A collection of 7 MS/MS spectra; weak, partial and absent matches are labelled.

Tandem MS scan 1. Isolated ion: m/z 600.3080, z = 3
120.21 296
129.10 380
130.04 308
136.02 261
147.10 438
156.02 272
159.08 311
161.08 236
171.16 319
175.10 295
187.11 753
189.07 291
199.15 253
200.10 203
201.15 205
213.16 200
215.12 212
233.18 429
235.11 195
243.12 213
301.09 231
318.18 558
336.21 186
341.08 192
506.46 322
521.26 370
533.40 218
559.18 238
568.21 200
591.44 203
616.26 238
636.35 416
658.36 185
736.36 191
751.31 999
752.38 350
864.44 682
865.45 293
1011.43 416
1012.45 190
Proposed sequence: no reliable match

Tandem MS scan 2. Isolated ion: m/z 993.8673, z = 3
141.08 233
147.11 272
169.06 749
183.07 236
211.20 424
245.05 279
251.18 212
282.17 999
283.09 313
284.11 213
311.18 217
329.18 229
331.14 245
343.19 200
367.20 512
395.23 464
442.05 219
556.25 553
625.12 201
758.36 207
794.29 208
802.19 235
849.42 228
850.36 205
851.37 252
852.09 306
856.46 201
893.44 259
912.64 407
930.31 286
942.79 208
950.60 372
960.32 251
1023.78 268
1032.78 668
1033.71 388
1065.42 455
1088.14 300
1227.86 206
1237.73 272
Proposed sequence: none found

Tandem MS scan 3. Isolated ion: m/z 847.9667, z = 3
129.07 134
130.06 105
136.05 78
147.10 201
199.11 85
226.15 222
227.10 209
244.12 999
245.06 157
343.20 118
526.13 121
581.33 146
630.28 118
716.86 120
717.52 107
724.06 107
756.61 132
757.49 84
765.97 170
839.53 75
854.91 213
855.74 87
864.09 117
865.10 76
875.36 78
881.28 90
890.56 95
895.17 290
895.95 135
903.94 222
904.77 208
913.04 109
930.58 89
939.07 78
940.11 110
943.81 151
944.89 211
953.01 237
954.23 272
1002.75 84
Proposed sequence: unknown

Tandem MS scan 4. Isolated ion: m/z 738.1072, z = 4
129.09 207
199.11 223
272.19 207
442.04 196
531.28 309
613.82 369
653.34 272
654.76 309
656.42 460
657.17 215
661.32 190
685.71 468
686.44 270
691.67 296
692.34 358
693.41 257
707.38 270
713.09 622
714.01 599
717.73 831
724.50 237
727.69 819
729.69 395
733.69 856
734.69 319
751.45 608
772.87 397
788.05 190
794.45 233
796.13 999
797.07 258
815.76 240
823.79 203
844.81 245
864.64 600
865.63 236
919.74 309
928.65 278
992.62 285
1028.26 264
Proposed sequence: QSSDSELM[+15.9949]AQQHHAASTGLASAAGPARPR isolated at M+1
Est. probability: 99%
Runners-up: none
Annotated peaks:
199.11 b2-NH3
272.19 y2
442.04 y9++
531.28 y17+++
653.34 y6
656.42 y14++
685.71 y21+++
692.34 y15++
707.38 y7-NH3
724.50 y7
727.69 y16++
733.69 prec-H2O++++
796.13 y17++
815.76 y24+++
844.81 y25+++
864.64 y18++
928.65 y19++
992.62 y20++
1028.26 y21++

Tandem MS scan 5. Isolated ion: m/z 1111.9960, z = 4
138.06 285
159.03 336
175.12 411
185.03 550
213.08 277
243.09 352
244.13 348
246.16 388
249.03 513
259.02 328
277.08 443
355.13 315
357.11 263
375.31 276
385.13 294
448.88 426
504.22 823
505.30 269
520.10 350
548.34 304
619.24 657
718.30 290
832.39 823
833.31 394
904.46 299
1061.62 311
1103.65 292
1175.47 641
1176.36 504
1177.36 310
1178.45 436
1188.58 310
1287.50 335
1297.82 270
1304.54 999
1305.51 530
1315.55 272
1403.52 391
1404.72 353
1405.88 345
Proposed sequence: no peptide assigned

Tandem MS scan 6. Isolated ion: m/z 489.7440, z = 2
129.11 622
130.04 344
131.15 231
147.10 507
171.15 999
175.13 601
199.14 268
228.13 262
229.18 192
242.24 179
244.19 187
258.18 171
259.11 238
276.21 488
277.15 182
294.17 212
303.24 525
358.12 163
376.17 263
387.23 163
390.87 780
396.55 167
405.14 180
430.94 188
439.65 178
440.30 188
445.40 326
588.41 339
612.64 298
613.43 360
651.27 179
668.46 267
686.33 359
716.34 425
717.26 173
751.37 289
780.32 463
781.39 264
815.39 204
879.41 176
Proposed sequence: VVEM[+15.9949]VEEK
Est. probability: 99%
Runners-up: none
Annotated peaks:
129.11 y1-H2O
147.10 y1
171.15 a2
199.14 b2
258.18 y2-H2O
259.11 y2-NH3
276.21 y2
387.23 y3-H2O
390.87 y6++
405.14 y3
440.30 y7++
651.27 y5
780.32 y6
781.39 y6 M+1
879.41 y7

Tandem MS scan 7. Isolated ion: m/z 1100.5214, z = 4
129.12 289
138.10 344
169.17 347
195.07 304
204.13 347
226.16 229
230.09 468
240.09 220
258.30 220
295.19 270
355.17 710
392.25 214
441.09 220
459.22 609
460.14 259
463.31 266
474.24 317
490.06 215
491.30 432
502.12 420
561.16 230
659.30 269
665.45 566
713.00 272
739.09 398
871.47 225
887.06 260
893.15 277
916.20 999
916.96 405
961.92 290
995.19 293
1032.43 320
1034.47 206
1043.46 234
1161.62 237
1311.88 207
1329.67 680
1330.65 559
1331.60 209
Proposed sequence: unassigned

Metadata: The sample material stems from Mus musculus. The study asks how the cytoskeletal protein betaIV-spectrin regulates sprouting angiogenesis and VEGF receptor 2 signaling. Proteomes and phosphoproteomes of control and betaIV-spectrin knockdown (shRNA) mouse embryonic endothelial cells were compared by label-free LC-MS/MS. Instrument | Orbitrap Fusion Lumos. The fragment scans are low resolution (about ±0.5 m/z).